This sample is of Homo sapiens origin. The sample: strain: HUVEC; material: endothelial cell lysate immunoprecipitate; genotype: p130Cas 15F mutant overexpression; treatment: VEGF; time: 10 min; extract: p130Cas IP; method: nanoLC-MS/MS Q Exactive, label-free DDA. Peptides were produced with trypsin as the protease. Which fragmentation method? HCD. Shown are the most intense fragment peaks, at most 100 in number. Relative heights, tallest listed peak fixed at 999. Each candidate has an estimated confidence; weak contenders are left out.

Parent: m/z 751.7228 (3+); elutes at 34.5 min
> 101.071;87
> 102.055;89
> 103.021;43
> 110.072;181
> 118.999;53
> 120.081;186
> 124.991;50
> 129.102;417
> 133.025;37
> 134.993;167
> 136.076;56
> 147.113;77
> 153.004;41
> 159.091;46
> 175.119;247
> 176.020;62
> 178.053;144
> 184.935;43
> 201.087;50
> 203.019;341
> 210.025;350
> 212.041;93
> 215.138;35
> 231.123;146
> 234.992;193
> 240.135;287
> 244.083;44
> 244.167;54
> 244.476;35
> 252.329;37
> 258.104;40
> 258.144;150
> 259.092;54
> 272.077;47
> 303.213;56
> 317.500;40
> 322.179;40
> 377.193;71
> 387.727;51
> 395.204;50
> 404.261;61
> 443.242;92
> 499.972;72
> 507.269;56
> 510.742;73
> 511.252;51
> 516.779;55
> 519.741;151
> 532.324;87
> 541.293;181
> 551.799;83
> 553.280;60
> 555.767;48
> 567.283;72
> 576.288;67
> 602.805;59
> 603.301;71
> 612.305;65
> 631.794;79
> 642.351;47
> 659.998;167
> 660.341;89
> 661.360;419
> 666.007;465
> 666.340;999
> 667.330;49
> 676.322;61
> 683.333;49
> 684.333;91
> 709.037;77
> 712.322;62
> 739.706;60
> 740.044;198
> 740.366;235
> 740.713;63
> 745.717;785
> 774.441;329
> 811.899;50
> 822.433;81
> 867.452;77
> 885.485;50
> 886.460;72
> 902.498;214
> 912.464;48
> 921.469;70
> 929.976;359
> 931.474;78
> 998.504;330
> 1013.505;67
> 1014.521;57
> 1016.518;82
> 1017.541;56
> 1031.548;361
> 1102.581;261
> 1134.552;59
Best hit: Q[+0.9840]KHSQAVEELAEQLEQTKR, probability 99%
Calculated monoisotopic mass: 2252.1397 Da; Mass error: +3.1 ppm; Share of listed intensity explained: 59%; Protein: Myosin-9 (MYH9, P35579); Location: 1192-1210; Organism: Homo sapiens; Measured neutral mass: 2252.147 Da; Stretches of unproven order: Q1-K2, A6-E9
Assigned peaks:
666.340	y17^3+ isotope
745.717	parent-H2O^3+
666.007	y17^3+
661.360	y5
1031.548	y8
929.976	y16^2+
998.504	y17^2+
774.441	y6
240.135	b2-H2O
1102.581	y9
175.119	y1
902.498	y7
110.072	Imm-H
519.741	b9^2+
258.144	b2
443.242	y7-NH3^2+
102.055	a1
101.071	Imm-Q
532.324	y4
551.799	y9^2+
822.433	y14^2+
510.742	b9-H2O^2+
886.460	y15^2+
567.283	b10-H2O^2+
377.193	b3-H2O
603.301	b11-H2O^2+ isotope
921.469	y16-NH3^2+
576.288	b10^2+
676.322	b12^2+
404.261	y3
1134.552	b10-NH3
602.805	b11-H2O^2+
1014.521	y8-NH3
303.213	y2
507.269	y8-H2O^2+
259.092	int. EE
387.727	y6^2+
201.087	int. AE
885.485	y7-NH3
395.204	b3
667.330	b12-H2O^2+
322.179	y5-H2O^2+